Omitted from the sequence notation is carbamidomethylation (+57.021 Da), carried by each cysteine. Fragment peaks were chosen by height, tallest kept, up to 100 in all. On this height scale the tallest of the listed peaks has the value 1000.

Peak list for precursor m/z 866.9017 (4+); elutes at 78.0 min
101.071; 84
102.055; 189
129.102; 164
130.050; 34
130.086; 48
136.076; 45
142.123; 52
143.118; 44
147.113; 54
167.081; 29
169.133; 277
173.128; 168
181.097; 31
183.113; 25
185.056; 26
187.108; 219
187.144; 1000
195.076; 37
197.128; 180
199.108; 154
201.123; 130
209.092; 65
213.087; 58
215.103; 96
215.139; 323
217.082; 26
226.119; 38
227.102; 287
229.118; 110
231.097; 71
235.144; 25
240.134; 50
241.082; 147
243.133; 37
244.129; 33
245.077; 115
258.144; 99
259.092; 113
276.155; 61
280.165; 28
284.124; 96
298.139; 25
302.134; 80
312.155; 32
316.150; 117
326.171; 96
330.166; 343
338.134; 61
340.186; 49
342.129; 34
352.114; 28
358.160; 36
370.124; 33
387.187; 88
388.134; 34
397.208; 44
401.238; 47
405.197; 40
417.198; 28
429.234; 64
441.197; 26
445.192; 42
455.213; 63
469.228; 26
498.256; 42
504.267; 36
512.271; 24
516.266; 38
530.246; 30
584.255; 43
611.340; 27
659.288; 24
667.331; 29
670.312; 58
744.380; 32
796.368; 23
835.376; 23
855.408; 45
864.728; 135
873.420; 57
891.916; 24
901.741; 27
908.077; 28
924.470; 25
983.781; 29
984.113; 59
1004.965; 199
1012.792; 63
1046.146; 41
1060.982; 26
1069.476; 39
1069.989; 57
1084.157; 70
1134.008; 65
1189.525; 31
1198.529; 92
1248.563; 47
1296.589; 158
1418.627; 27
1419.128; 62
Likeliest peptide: TIDVSLDEPVEEEPEIEEEDKDKEYVEEK - 99%
PTMs: none | Molecular formula: C148H230N32O63 | Theoretical neutral mass: 3463.5777 Da | Precursor error: -0.0 ppm | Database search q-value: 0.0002 | Protein: BMA-ENPL-1, isoform b (bma-enpl-1, A0A1P6C609) | Position in protein: 749-777 | Protein's organism: Brugia malayi
Fragment ions:
147.113: y1
276.155: y2
405.197: y3
504.267: y4
667.331: y5
796.368: y6
924.470: y7
835.376: y13²⁺
891.916: y14²⁺
1004.965: y16²⁺
670.312: y16³⁺
1134.008: y18²⁺
1198.529: y19²⁺
1296.589: y21²⁺
864.728: y21³⁺
1418.627: y23²⁺
983.781: y24³⁺
1012.792: y25³⁺
1084.157: y27³⁺
215.139: b2
330.166: b3
429.234: b4
516.266: b5
744.380: b7
873.420: b8
129.102: y1-H2O
130.086: y1-NH3
258.144: y2-H2O
387.187: y3-H2O
1060.982: y17-NH3²⁺
1189.525: y19-H2O²⁺
197.128: b2-H2O
312.155: b3-H2O
498.256: b5-H2O
611.340: b6-H2O
855.408: b8-H2O
187.144: a2
401.238: a4
173.128: internal SL-CO
183.113: internal SL-H2O
187.108: internal VS
199.108: internal EP-CO
201.123: internal SL
209.092: internal EP-H2O
215.103: internal DV
217.082: internal DE-CO
227.102: internal EP
229.118: internal ID
231.097: internal EE-CO
241.082: internal EE-H2O
243.133: internal EI
244.129: internal DK
245.077: internal DE
259.092: internal EE
284.124: internal DVS-H2O
298.139: internal SLD-H2O
302.134: internal DVS
316.150: internal SLD
326.171: internal EPV
340.186: internal PEI
342.129: internal DEP
358.160: internal LDE
370.124: internal EEE-H2O
388.134: internal EEE
441.197: internal DEPV
445.192: internal SLDE
455.213: internal LDEP
469.228: internal EPEI
584.255: internal PVEEE
102.055: imm(E)
136.076: imm(Y)
984.113: y24³⁺ isotope
1419.128: y23²⁺ isotope

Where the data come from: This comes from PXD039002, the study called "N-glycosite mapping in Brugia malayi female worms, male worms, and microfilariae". Biological source: Brugia malayi. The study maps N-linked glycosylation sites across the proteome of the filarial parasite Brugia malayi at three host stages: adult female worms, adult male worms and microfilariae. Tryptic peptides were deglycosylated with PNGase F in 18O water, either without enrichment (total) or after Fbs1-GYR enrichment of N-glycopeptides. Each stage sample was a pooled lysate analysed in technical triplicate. Experimental condition: material: microfilariae; time: microfilariae; treatment: PNGase F deglycosylation in 18O water; extract: total tryptic peptides (no enrichment). Enzyme used for proteolysis: trypsin. Tandem mass spectra were obtained on Q Exactive by means of HCD fragmentation.